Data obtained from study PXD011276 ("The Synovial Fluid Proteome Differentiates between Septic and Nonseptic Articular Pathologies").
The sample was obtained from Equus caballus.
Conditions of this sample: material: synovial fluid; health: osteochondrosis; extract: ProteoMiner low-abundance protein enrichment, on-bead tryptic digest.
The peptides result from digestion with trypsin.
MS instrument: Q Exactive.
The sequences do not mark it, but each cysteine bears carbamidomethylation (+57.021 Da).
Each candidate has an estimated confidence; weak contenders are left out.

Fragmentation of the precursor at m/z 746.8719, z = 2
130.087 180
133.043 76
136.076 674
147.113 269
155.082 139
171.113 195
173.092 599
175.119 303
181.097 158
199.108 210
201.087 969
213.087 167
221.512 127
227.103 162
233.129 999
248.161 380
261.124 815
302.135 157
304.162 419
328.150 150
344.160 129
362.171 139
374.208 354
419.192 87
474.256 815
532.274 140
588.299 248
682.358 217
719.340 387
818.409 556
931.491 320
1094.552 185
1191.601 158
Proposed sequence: AETPYIVMNPETK (confident)
Calculated mass: 1491.7279 Da
Precursor error: +0.9 ppm
Intensity explained: 85%
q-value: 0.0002
Protein: Cartilage intermediate layer protein (CILP, F7C2J3)
Residues: 317-329
Residues the ladder does not order: A1-E2, P10-E11
Assignments:
147.11: y1
248.16: y2
474.26: y4
588.30: y5
719.34: y6
818.41: y7
931.49: y8
1094.55: y9
1191.60: y10
201.09: b2
302.14: b3
130.09: y1-NH3
173.09: a2
171.11: TP-CO internal
181.10: TP-H2O internal
199.11: TP internal
227.10: PE internal
233.13: PY-CO internal
261.12: PY internal
328.15: ETP internal
344.16: TPY-H2O internal
362.17: TPY internal
374.21: PYI internal
136.08: Imm-Y